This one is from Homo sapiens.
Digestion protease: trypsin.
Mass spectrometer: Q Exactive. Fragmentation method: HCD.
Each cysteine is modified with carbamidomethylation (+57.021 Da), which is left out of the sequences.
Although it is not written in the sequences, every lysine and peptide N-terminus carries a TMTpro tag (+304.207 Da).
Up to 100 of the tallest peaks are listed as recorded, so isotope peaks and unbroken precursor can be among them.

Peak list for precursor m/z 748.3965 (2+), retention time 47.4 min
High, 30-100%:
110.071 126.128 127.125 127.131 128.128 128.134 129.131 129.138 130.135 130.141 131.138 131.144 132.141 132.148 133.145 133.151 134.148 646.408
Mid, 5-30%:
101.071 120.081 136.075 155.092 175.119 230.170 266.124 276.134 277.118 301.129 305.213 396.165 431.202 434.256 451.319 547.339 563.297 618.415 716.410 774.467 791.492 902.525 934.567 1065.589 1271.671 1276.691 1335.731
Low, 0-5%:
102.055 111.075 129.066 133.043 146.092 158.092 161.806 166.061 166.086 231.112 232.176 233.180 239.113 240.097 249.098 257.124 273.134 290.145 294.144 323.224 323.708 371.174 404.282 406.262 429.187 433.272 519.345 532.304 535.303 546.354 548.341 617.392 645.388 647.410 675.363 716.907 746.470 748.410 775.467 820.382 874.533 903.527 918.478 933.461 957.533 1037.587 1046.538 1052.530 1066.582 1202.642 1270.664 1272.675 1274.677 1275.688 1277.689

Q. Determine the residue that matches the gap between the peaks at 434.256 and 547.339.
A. It works out to 113.083, which fits leucine or isoleucine (L/I) (residue mass 113.084).

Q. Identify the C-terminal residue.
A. Phenylalanine, symbol F.

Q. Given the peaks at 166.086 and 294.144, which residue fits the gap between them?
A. Measured gap 128.058 versus residue mass 128.059: a match to glutamine (Q).

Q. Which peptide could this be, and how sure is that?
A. ELVQQYHQF (prob. 99%)

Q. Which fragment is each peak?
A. 101.071 = immonium Q, 102.055 = immonium E, 110.071 = immonium H, 111.075 = immonium H isotope, 120.081 = immonium F, 126.128 = reporter ion, 127.125 = reporter ion, 127.131 = reporter ion, 128.128 = reporter ion, 128.134 = reporter ion, 129.131 = reporter ion, 129.138 = reporter ion, 130.135 = reporter ion, 130.141 = reporter ion, 131.138 = reporter ion, 131.144 = reporter ion, 132.141 = reporter ion, 132.148 = reporter ion, 133.145 = reporter ion, 133.151 = reporter ion, 134.148 = reporter ion, 136.075 = immonium Y, 166.086 = y1, 257.124 = internal QQ, 266.124 = internal HQ, 273.134 = internal YH-CO, 276.134 = y2-H2O, 277.118 = y2-NH3, 294.144 = y2, 301.129 = internal YH, 305.213 = cleaved tag, 406.262 = a1, 429.187 = internal QYH, 431.202 = y3, 434.256 = b1, 519.345 = a2, 547.339 = b2, 548.341 = b2 isotope, 618.415 = a3, 646.408 = b3, 647.410 = b3 isotope, 746.470 = a4, 774.467 = b4, 775.467 = b4 isotope, 874.533 = a5, 902.525 = b5, 903.527 = b5 isotope, 1037.587 = a6, 1065.589 = b6, 1202.642 = b7

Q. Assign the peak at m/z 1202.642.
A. The signal at m/z 1202.642 is annotated b7: the first 7 residues (ELVQQYH), charge 1+.

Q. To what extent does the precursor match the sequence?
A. The mass error is -0.5 ppm, as the calculated m/z is 748.3969.